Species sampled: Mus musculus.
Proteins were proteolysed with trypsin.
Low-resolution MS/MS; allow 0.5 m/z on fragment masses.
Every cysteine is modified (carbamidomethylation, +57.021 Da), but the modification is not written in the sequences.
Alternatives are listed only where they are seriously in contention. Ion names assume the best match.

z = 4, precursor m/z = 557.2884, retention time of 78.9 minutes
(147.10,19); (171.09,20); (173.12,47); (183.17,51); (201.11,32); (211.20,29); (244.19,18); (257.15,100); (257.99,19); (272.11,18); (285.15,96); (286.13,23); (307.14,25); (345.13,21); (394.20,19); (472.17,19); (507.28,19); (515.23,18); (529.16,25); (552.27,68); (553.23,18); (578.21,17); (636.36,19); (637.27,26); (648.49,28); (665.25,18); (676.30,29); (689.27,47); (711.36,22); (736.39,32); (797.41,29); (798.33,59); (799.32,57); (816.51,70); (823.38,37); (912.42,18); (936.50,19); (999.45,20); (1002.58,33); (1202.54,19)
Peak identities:
- 147.10: y(1)
- 257.15: a(2)
- 285.15: b(2)
- 307.14: y(2)
- 345.13: y(6) 2+
- 394.20: y(3)
- 515.23: y(9) 2+ or y(14) 3+
- 552.27: y(5)
- 553.23: y(5) iso1
- 578.21: y(16) 3+ or b(5)-H2O
- 665.25: y(12) 2+ or b(6)-H2O
- 689.27: y(6)
Proposed peptide: HFPLTSTLKGDLNIHSASCK [fairly high]
Modifications: only the fixed ones | Molecular formula: C97H156N28O30S | Monoisotopic mass: 2225.1263 Da | Source protein: Chitinase-like protein 3 (Chil3, O35744) | Location: 376-395 | Species: Mus musculus | Precursor neutral mass: 2225.124 Da | Stretches of unproven order: H1-F2, P3-I14, S16-A17